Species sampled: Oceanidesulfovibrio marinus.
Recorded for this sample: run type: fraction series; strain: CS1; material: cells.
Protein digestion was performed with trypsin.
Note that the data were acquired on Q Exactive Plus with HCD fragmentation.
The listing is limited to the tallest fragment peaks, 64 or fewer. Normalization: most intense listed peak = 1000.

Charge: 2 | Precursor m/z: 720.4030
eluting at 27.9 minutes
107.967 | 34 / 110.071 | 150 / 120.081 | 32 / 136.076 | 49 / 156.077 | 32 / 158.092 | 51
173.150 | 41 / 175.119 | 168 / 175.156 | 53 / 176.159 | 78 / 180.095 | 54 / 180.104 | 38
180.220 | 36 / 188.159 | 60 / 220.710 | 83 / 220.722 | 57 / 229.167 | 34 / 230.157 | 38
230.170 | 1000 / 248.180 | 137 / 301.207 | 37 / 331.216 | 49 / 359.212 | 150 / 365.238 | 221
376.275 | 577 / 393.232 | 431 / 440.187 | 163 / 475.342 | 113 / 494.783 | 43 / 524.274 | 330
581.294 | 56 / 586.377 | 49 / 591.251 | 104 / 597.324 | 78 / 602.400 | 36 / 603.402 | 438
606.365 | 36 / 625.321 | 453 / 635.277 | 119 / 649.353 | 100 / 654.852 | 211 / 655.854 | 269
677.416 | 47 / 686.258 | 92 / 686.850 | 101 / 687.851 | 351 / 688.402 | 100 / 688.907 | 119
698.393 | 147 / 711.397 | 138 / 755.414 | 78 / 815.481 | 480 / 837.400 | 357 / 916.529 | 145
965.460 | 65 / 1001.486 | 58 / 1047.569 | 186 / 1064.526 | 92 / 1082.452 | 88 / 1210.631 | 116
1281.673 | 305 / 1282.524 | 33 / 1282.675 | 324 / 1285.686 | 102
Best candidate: [+229.1629]-YMTPDQVK[+229.1629] (firm, 99%)
Calculated monoisotopic mass: 1438.7896 Da | Cleavages seen: 6 of 7 | Measured neutral mass: 1438.791 Da
Explained peaks: 136.08 is immonium Y | 230.17 is cleaved tag | 365.24 is a1 | 376.28 is y1 | 393.23 is b1 | 475.34 is y2 | 524.27 is b2 | 586.38 is y3-NH3 | 597.32 is a3 | 603.40 is y3 | 625.32 is b3 | 711.40 is prec-H2O^2 | 815.48 is y5 | 837.40 is b5 | 916.53 is y6 | 965.46 is b6 | 1047.57 is y7 | 1064.53 is b7